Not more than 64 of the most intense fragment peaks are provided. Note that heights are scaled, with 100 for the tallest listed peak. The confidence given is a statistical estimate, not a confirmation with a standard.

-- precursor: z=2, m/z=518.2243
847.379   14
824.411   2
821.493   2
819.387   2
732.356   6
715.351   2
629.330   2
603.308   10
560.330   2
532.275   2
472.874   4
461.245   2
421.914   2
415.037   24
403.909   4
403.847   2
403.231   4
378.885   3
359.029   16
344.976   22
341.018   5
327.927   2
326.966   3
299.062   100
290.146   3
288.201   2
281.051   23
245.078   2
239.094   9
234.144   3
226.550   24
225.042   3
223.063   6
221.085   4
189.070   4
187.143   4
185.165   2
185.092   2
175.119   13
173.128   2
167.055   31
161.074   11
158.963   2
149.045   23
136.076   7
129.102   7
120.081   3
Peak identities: y1 +R (175.12), y2 +D (290.15), y3 +L (403.23), y4 +E (532.28), y5 +A (603.31), y6 +E (732.36), y7 +D (847.38), b2 +GM (189.07), a2 (161.07)
Shortlist: {"GMDEAELDR": "99%"}
Modified residues: none
Elemental formula: C40H66N12O18S
Precursor error: +0.2 ppm
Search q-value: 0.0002
Order not fixed by the main ion series: G1-M2

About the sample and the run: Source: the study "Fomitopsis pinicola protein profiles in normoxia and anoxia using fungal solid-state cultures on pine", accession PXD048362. Sample origin: Fomitopsis pinicola. enzyme=trypsin. The mass spectrometer used for acquisition was Orbitrap Exploris 480.